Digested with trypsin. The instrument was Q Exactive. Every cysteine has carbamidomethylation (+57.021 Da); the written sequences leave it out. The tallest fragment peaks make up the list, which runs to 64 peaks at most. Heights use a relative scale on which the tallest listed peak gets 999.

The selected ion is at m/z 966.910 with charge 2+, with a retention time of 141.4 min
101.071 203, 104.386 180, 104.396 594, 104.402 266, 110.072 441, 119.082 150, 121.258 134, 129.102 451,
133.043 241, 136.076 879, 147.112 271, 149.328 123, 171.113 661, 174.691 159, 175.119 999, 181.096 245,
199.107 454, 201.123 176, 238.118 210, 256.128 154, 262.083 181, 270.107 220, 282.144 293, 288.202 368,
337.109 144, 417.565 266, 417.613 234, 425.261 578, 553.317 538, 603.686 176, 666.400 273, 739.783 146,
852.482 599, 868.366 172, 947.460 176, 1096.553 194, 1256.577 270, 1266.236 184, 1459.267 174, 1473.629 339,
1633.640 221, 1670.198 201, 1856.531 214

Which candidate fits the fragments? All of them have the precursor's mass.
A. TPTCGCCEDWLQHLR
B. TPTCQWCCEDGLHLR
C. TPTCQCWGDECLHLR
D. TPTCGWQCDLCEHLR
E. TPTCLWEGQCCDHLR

Answer: A
Ion matches (b and y): 11 for A, 6 for B, 6 for C, 6 for D and 6 for E.

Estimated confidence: 99%
Interpreted peaks: 175.119 (y1); 171.113 (a2); 852.482 (y6); 425.261 (y3); 553.317 (y4); 199.107 (b2); 110.072 (H immonium); 288.202 (y2); 1473.629 (y11); 282.144 (b3-H2O); 666.400 (y5); 1256.577 (y9); 181.096 (b2-H2O); 133.043 (C(cam) immonium); 1633.640 (y12); 101.071 (Q immonium); 1096.553 (y8); 262.083 (int(TC))